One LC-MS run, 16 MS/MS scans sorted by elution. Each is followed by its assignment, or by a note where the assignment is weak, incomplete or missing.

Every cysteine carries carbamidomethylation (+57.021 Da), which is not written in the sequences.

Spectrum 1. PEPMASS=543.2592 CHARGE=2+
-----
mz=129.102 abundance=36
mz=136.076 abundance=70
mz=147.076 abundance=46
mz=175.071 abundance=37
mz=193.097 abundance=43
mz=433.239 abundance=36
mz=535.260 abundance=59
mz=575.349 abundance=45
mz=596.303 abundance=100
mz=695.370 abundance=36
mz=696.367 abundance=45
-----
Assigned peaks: 433.239: y4+ | 596.303: y5+ | 695.370: y6+ | 175.071: b2+ | 129.102: y1-H2O+ | 147.076: a2+ | 136.076: imm(Y)
Peptide call: SSSEVYGQTK, 90%
Calculated monoisotopic mass: 1084.5037 Da
Cleavages seen: 4 of 9

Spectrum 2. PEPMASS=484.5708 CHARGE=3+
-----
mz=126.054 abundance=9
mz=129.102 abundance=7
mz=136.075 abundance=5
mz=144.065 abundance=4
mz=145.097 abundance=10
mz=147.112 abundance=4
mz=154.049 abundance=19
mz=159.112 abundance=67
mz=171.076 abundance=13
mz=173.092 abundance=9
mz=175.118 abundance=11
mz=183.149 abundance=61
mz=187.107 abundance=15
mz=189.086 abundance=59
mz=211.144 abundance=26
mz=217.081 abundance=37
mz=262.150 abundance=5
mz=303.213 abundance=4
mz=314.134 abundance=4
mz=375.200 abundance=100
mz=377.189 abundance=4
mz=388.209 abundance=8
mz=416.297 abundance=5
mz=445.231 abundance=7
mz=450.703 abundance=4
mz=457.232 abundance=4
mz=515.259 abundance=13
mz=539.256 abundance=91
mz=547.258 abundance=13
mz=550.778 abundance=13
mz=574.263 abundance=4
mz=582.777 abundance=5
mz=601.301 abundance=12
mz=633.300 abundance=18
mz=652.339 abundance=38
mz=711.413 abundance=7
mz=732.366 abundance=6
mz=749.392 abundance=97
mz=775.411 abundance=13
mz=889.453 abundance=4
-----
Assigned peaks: 175.118: y1+ | 303.213: y2+ | 416.297: y3+ | 775.411: y6+ | 388.209: y6++ | 889.453: y7+ | 445.231: y7++ | 547.258: y9++ | 582.777: y10++ | 633.300: y11++ | 187.107: b2+ | 711.413: y6-CH4SO+ | 515.259: y9-CH4SO++ | 550.778: y10-CH4SO++ | 574.263: y10-NH3++ | 601.301: y11-CH4SO++ | 159.112: a2+
Peptide call: SVTAGM(ox)NPM(ox)DLKR, 99%
Calculated monoisotopic mass: 1450.6908 Da
Cleavages seen: 8 of 12
Probable co-eluting peptide: SEPIYNSR, 2+, precursor 483.24. Ions: 217.081: b2+ | 262.150: y2+ | 314.134: b3+ | 539.256: y4+ | 652.339: y5+ | 749.392: y6+

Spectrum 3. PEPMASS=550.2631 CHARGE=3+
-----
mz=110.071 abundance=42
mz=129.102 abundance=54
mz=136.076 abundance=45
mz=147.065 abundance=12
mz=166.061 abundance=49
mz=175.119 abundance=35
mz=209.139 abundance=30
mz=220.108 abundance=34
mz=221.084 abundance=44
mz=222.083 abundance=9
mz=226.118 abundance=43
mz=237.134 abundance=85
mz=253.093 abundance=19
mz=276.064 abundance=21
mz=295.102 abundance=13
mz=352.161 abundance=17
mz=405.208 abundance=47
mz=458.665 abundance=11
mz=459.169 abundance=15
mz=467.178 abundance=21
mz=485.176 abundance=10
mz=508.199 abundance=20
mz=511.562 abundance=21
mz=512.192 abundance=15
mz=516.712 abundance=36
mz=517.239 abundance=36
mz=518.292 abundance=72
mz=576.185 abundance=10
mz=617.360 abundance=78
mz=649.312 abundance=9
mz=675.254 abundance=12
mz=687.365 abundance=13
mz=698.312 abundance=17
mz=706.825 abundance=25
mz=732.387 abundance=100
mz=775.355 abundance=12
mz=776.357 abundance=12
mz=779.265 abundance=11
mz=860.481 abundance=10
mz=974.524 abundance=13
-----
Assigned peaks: 175.119: y1+ | 405.208: y3+ | 518.292: y4+ | 617.360: y5+ | 732.387: y6+ | 860.481: y7+ | 974.524: y8+ | 649.312: y10++ | 706.825: y11++ | 775.355: y12++ | 517.239: y12+++ | 237.134: b2+ | 352.161: b3+ | 512.192: b4+ | 675.254: b5+ | 516.712: b8++ | 698.312: y11-NH3++ | 508.199: b8-NH3++ | 209.139: a2+ | 253.093: int(HD) | 276.064: int(DC) | 576.185: int(HDCY) | 110.071: imm(H) | 136.076: imm(Y)
Peptide call: VHDCYNKDVITER, 99%
Calculated monoisotopic mass: 1647.7675 Da
Cleavages seen: 11 of 12

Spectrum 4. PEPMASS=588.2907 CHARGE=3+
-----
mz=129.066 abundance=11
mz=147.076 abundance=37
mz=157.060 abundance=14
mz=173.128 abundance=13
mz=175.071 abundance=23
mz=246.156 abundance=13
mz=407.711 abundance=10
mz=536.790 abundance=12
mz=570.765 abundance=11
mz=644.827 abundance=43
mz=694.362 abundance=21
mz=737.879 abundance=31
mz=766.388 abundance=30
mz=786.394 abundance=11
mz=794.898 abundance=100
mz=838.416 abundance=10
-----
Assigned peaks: 246.156: y2+ | 536.790: y9++ | 644.827: y11++ | 694.362: y12++ | 737.879: y13++ | 766.388: y14++ | 794.898: y15++ | 838.416: y16++ | 175.071: b2+ | 157.060: b2-H2O+ | 147.076: a2+
Peptide call: SSGGSVSEDRIEALEAR, 99%
Calculated monoisotopic mass: 1761.8493 Da
Cleavages seen: 8 of 16

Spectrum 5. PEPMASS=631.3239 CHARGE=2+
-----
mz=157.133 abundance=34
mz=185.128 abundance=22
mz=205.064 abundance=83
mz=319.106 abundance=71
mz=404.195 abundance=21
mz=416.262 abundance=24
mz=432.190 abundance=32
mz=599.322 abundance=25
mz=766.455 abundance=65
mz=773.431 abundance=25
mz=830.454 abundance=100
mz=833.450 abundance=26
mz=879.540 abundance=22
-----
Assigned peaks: 416.262: y4+ | 773.431: y7+ | 830.454: y8+ | 205.064: b2+ | 319.106: b3+ | 432.190: b4+ | 766.455: y8-CH4SO+ | 879.540: y9-CH4SO+ | 404.195: a4+ | 599.322: p-CH4SO++ | 157.133: int(LA-CO) | 185.128: int(LA)
Peptide call: M(ox)GNIGPM(ox)LAVAR, 90%
Calculated monoisotopic mass: 1260.6319 Da
Cleavages seen: 5 of 11

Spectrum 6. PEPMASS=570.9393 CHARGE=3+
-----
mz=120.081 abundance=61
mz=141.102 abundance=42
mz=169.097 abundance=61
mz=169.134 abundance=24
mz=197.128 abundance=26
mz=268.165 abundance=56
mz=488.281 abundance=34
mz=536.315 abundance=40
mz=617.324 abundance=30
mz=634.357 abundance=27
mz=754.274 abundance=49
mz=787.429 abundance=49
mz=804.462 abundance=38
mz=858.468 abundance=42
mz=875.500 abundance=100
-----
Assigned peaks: 488.281: y4+ | 617.324: y5+ | 787.429: y7+ | 858.468: y8+ | 754.274: b7+
Peptide call: DHGNSDQVAGLEEALR, 90%
Calculated monoisotopic mass: 1709.7969 Da
Cleavages seen: 5 of 15

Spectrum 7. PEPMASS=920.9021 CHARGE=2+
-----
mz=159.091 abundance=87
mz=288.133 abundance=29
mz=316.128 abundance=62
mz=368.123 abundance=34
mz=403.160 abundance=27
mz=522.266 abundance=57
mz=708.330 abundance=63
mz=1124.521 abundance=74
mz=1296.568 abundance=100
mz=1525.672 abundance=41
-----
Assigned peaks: 522.266: y4+ | 708.330: y6+ | 1124.521: y10+ | 1296.568: y12+ | 1525.672: y15+ | 316.128: b2+ | 403.160: b3+ | 288.133: a2+ | 159.091: imm(W)
Peptide call: WESAAGDSTEVADEFAR, 90%
Calculated monoisotopic mass: 1839.7911 Da
Cleavages seen: 6 of 16

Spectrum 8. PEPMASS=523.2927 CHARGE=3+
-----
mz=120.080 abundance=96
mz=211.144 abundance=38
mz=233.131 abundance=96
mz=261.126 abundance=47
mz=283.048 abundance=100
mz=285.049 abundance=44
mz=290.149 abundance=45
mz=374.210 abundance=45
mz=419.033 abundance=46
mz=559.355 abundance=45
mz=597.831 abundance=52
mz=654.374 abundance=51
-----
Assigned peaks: 559.355: y5+ | 597.831: y11++ | 654.374: y12++ | 261.126: b2+ | 374.210: b3+ | 233.131: a2+
Peptide call: M(ox)LLGVNIDHVATLR, 60%

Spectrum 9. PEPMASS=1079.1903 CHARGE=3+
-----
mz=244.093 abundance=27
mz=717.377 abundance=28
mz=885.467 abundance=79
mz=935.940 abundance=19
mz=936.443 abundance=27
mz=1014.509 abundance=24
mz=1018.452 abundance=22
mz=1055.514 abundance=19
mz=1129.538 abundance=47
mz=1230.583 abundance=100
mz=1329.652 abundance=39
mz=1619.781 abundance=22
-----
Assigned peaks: 717.377: y7+ | 885.467: y9+ | 1014.509: y10+ | 1129.538: y11+ | 1230.583: y12+ | 1329.652: y13+ | 244.093: b3+ | 1018.452: b9+
Peptide call: GADQFEQLELGKDSVSTTVTDEPAGEGDLVK, 90%
Calculated monoisotopic mass: 3234.5416 Da
Cleavages seen: 8 of 30

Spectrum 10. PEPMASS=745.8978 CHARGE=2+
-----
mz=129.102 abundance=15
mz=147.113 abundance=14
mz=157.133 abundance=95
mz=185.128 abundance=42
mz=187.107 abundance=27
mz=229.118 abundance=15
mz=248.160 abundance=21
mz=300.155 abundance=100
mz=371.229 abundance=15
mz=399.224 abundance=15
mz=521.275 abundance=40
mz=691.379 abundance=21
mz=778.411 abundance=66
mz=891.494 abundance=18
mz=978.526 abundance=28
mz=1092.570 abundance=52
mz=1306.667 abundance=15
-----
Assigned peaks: 147.113: y1+ | 248.160: y2+ | 521.275: y4+ | 691.379: y6+ | 778.411: y7+ | 891.494: y8+ | 978.526: y9+ | 1092.570: y10+ | 1306.667: y12+ | 185.128: b2+ | 300.155: b3+ | 399.224: b4+ | 129.102: y1-H2O+ | 157.133: a2+ | 371.229: a4+ | 229.118: int(ID)
Peptide call: AIDVNSISGICLTK, 70%; else AIDVNSISGLCLTK, 30%

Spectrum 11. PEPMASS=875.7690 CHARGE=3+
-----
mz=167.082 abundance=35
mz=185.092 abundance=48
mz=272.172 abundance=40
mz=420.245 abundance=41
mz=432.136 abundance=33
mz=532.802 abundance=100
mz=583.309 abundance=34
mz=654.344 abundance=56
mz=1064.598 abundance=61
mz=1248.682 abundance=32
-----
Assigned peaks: 420.245: y4+ | 583.309: y5+ | 654.344: y6+ | 1064.598: y10+ | 532.802: y10++ | 1248.682: y12+ | 167.082: int(PS-H2O) | 185.092: int(PS) | 432.136: int(NSDD)
Peptide call: GSSIINTSSVNSDDPSPSLLAYATTK, 60%

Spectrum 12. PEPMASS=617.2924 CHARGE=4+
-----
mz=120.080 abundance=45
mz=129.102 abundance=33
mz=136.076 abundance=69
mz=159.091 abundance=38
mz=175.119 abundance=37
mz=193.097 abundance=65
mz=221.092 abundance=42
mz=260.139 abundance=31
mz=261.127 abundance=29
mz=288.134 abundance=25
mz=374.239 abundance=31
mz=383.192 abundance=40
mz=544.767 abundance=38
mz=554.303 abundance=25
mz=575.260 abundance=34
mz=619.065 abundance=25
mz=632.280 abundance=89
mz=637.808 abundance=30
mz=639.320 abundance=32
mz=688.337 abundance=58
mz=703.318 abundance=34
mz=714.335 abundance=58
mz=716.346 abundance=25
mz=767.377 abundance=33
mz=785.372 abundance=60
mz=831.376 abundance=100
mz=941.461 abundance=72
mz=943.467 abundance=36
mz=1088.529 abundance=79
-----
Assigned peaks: 175.119: y1+ | 554.303: y4+ | 714.335: y5+ | 785.372: y6+ | 941.461: y8+ | 1088.529: y9+ | 544.767: y9++ | 637.808: y10++ | 688.337: y11++ | 575.260: b5+ | 288.134: b5++ | 632.280: b6+ | 703.318: b7+ | 831.376: b8+ | 639.320: b7-CH4SO+ | 767.377: b8-CH4SO+ | 261.127: int(LM(ox)) | 120.080: imm(F) | 159.091: imm(W)
Peptide call: RM(ox)EAAGAQLM(ox)TWFGVACELHR, 99%
Calculated monoisotopic mass: 2465.1402 Da
Cleavages seen: 12 of 20

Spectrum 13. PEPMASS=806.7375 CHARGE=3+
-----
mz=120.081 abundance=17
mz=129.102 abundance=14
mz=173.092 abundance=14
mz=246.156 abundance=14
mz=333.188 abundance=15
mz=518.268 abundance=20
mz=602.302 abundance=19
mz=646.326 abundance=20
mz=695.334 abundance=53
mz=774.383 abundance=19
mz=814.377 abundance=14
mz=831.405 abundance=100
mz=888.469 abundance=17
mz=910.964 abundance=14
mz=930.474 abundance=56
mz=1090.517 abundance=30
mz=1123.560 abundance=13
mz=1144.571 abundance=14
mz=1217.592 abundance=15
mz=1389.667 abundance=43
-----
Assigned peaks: 246.156: y2+ | 333.188: y3+ | 518.268: y5+ | 646.326: y6+ | 774.383: y7+ | 831.405: y8+ | 930.474: y9+ | 1144.571: y11+ | 1123.560: y20++ | 173.092: b2+ | 1090.517: b9+ | 602.302: b10++ | 1389.667: b12+ | 695.334: b12++ | 814.377: y8-NH3+ | 120.081: imm(F)
Peptide call: TAEQFVREELADVVGQQNASAR, 99%
Calculated monoisotopic mass: 2417.1935 Da
Cleavages seen: 12 of 21

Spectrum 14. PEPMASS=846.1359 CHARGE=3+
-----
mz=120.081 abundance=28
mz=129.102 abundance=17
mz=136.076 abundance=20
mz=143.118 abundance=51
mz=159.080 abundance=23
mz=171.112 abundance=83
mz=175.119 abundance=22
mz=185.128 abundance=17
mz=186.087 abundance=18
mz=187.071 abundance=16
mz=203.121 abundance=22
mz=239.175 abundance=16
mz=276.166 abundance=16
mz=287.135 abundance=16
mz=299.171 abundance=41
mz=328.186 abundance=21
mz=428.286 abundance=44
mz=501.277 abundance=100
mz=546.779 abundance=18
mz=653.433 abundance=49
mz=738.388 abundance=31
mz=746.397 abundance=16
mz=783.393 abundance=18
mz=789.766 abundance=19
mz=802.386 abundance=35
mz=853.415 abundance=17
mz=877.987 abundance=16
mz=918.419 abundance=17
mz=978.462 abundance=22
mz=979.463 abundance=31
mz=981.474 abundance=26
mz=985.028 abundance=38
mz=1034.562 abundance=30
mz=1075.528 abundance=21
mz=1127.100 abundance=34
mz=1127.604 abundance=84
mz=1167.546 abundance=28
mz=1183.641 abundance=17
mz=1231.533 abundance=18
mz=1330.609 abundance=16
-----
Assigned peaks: 428.286: y4+ | 653.433: y6+ | 985.028: y17++ | 1034.562: y18++ | 1127.100: y20++ | 1183.641: y21++ | 171.112: b2+ | 129.102: y1-H2O+ | 143.118: a2+ | 287.135: int(SQA) | 299.171: int(LGQ) | 120.081: imm(F) | 1127.604: y20++ M+1
Peptide call: VALGQVSQAFDHFIELQPKPLAK, 90%
Calculated monoisotopic mass: 2535.3849 Da
Cleavages seen: 6 of 22

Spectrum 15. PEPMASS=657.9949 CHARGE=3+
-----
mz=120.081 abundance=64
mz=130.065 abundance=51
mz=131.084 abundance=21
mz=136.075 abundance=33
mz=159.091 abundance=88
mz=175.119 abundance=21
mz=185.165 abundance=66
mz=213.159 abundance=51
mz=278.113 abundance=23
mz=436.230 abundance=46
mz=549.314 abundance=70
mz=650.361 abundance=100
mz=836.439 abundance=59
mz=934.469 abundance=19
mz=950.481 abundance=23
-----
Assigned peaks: 175.119: y1+ | 436.230: y3+ | 549.314: y4+ | 650.361: y5+ | 836.439: y6+ | 950.481: y7+ | 213.159: b2+ | 185.165: a2+ | 278.113: int(YN) | 120.081: imm(F) | 136.075: imm(Y) | 159.091: imm(W)
Peptide call: LVYNNSPSFNWTLNFR, 90%
Calculated monoisotopic mass: 1970.9639 Da
Cleavages seen: 7 of 15

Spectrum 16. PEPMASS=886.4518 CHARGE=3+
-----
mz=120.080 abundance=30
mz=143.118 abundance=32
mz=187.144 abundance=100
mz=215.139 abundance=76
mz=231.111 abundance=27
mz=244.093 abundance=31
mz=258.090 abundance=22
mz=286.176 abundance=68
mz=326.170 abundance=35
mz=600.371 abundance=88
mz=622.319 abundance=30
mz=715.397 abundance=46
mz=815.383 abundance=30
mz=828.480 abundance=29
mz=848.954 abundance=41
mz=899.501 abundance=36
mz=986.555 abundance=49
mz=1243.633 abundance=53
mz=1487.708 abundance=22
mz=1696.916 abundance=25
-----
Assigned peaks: 600.371: y6+ | 715.397: y7+ | 828.480: y8+ | 986.555: y10+ | 1243.633: y12+ | 622.319: y12++ | 1487.708: y14+ | 215.139: b2+ | 286.176: b3+ | 187.144: a2+ | 258.090: int(PC) | 326.170: int(PEV)
Peptide call: TIAVSPEVILM(ox)DEPCSALDPIATAK, 90%
Calculated monoisotopic mass: 2656.3340 Da
Cleavages seen: 8 of 24

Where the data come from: Metaproteomic analysis of biological traces recovered from historical garments to identify proteins from humans, microbes and other organisms. Thirteen textile samples were analysed. The sample: material: biological traces on historical clothing; extract: SDS-PAGE single band, trypsin digest. Protein digestion was performed with trypsin. Instrument of acquisition: Orbitrap Astral.